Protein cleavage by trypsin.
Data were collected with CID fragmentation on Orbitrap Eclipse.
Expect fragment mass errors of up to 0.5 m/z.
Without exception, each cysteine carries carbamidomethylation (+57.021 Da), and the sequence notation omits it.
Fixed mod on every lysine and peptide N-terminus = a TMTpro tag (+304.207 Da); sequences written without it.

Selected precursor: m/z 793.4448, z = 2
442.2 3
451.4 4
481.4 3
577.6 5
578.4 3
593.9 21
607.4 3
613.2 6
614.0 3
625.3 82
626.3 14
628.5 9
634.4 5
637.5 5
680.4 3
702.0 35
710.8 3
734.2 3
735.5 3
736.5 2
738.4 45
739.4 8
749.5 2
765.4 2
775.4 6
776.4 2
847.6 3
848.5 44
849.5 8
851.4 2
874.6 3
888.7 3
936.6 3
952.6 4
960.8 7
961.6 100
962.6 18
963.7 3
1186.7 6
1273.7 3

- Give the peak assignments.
  y6-H2O = 607.4, y6 = 625.3, y6 isotope = 626.3, b3 = 634.4, b4 = 735.5, y7 = 738.4, y7 isotope = 739.4, b5 = 848.5, b5 isotope = 849.5, y8 = 851.4, y9 = 952.6, b6 = 961.6, b6 isotope = 962.6, b9 = 1186.7, b10 = 1273.7

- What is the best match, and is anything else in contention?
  {"ETVTILPGASFF": "99%"}

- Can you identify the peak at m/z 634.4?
  What appears at m/z 634.4 is b3, namely the first 3 residues (ETV), charge 1+.